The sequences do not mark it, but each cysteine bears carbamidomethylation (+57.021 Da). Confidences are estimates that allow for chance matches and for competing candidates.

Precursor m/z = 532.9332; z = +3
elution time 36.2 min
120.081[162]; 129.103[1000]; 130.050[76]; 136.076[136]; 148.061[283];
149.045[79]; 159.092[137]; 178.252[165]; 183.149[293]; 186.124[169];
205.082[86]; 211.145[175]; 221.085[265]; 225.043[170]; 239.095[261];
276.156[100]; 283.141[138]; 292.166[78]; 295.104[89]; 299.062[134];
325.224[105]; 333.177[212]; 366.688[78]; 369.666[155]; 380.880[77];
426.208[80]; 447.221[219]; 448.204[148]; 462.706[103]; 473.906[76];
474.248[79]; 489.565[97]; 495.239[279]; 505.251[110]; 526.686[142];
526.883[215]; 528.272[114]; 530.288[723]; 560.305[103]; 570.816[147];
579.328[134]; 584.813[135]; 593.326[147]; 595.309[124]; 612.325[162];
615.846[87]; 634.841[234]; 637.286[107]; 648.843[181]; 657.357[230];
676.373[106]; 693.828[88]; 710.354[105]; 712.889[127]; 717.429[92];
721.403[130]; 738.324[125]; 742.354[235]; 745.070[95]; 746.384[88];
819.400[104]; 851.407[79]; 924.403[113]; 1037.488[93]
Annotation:
148.061 y1
276.156 y2
333.177 y3
447.221 y4
560.305 y5
746.384 y6
495.239 y8++
637.286 y10++
693.828 y11++
742.354 y12++
211.145 b2
851.407 b7
426.208 b7++
1037.488 b8
130.050 y1-H2O
710.354 y12-CH4SO++
183.149 a2
738.324 int PIM[Oxidation]HQD
159.092 immonium W
Peptide call: LPIM[Oxidation]HQDWLNGKE - 98%
Modifications: oxidation on M4
Chemical formula: C71H109N19O21S
Theoretical neutral mass: 1595.7766 Da
Precursor mass error: +0.7 ppm
Neutral mass: 1595.778 Da

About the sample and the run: Organism: Homo sapiens. Sample conditions: material: cell lysate affinity pull-down; extract: anti-HA pull-down. The enzyme used for digestion was Glu-C. Instrument and fragmentation method: Orbitrap Fusion Lumos, HCD.